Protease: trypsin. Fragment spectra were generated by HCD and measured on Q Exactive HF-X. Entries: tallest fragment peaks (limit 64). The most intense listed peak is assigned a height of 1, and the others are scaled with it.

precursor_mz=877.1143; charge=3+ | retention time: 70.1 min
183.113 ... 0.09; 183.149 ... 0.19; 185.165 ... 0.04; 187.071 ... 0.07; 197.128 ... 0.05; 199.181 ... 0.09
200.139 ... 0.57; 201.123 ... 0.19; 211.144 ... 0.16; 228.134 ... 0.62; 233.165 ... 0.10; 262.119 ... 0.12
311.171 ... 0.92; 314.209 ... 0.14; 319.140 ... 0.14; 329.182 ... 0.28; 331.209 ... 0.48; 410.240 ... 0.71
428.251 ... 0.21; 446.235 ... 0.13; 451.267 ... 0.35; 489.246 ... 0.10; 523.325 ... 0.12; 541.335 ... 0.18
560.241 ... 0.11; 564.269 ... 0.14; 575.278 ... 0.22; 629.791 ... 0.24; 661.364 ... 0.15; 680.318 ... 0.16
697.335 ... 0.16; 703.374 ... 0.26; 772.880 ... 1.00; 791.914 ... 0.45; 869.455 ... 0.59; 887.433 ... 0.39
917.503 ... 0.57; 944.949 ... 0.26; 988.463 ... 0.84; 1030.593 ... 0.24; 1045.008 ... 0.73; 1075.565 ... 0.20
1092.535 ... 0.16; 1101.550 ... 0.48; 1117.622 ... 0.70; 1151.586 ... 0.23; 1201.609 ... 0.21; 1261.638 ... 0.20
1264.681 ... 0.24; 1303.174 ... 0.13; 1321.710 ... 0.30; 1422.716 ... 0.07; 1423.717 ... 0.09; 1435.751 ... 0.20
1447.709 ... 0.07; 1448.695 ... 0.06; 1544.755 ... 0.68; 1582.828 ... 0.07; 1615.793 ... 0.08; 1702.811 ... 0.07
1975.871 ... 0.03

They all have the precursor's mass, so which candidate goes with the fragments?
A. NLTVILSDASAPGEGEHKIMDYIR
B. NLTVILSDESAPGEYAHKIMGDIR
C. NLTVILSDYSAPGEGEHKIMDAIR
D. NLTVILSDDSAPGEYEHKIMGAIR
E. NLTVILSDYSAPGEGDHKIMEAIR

A, namely NLTVILSDASAPGEGEHKIMDYIR. The counts of b and y ions that match are 19 for A, 10 for B, 10 for C, 10 for D and 10 for E.

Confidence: 99%
Fragment annotation: 183.113 = int. TV-H2O, 187.071 = int. DA, 200.139 = a2, 201.123 = int. TV, 228.134 = b2, 311.171 = b3-H2O, 314.209 = int. LTV, 329.182 = b3, 410.240 = b4-H2O, 428.251 = b4, 451.267 = y3, 523.325 = b5-H2O, 541.335 = b5, 697.335 = y5, 772.880 = y13++, 887.433 = y16++, 944.949 = y17++, 988.463 = y18++, 1045.008 = y19++, 1075.565 = y8, 1092.535 = y20-H2O++, 1101.550 = y20++, 1201.609 = y22++, 1261.638 = y10, 1447.709 = y12, 1544.755 = y13, 1615.793 = y14, 1702.811 = y15